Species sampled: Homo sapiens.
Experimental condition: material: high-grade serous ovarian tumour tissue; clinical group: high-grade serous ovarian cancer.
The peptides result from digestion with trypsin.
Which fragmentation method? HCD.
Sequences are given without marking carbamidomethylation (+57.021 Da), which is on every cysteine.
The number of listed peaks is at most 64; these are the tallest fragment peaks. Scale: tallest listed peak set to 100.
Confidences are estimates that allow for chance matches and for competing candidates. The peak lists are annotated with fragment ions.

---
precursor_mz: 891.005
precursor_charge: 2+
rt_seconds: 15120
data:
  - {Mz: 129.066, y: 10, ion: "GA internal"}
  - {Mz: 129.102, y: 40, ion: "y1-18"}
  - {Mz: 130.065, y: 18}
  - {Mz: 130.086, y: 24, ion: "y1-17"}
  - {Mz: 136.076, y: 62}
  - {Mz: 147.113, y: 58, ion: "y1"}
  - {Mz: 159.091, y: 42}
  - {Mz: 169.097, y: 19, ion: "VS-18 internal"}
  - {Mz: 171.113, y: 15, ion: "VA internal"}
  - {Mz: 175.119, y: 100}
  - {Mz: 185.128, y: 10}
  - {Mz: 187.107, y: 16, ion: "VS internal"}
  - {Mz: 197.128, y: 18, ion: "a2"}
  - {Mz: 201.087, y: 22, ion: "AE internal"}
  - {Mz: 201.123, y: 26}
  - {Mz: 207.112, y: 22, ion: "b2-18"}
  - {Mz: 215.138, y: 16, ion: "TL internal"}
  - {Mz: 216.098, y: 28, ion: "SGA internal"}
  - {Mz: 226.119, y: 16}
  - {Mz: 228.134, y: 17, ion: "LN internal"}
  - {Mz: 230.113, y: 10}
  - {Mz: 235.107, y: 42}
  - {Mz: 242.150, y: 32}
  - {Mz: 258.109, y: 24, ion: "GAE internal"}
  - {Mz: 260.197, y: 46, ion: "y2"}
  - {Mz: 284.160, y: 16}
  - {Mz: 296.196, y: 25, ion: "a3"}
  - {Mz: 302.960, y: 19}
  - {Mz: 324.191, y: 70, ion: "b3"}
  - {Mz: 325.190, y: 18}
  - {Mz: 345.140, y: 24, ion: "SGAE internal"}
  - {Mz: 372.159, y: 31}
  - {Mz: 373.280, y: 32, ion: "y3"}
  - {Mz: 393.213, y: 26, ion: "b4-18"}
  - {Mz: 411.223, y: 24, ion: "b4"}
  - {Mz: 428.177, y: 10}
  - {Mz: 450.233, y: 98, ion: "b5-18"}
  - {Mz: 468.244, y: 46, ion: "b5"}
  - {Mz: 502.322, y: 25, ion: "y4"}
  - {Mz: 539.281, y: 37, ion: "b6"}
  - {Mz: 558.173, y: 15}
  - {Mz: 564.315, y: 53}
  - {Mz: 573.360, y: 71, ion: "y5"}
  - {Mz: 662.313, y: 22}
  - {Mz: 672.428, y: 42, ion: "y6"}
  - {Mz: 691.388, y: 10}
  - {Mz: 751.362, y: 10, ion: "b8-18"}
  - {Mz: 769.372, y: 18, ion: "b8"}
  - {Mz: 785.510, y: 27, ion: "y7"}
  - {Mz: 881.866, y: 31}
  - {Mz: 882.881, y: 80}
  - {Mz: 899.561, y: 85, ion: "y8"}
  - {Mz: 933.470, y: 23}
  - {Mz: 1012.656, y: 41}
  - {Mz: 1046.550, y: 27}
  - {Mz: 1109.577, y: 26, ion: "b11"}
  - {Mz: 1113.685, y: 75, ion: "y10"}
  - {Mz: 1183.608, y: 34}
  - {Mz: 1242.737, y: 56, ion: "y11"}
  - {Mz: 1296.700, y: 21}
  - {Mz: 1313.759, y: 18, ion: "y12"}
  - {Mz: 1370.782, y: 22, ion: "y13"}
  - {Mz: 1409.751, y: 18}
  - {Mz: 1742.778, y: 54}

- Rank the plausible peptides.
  {"(pyro)-QLVSGAETLNLVAEILK": "99%"}

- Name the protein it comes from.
  Endosome-associated-trafficking regulator 1 (ENTR1, Q96C92), residues 404 to 420.

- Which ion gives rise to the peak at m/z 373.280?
  The peak at m/z 373.280 belongs to y3, i.e. the last 3 residues (ILK), charge 1+.